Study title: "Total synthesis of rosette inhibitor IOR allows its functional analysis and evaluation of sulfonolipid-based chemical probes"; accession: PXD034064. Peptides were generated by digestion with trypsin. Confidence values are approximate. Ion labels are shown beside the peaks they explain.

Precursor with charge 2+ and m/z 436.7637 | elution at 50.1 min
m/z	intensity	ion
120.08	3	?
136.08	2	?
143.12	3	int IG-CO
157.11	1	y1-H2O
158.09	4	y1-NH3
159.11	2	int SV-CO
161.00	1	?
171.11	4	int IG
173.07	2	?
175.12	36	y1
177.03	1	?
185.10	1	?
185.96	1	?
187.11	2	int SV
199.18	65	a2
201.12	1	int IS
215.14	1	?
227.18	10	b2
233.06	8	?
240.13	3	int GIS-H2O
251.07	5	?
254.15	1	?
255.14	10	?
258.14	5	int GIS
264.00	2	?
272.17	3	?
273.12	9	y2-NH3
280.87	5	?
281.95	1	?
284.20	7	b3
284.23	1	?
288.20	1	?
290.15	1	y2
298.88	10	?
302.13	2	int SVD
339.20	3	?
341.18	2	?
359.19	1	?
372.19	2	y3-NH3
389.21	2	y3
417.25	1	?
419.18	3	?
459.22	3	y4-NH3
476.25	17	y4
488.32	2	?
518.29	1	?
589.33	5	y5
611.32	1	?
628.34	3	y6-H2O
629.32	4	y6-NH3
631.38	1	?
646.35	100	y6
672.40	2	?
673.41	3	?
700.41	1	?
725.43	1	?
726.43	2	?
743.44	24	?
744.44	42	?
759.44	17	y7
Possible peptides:
- IIGISVDR: 0.99
Modifications: none
Calculated mass: 871.5127 Da
Precursor mass error: +0.1 ppm
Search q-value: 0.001
Neutral mass: 871.513 Da
Order not shown by the fragments: none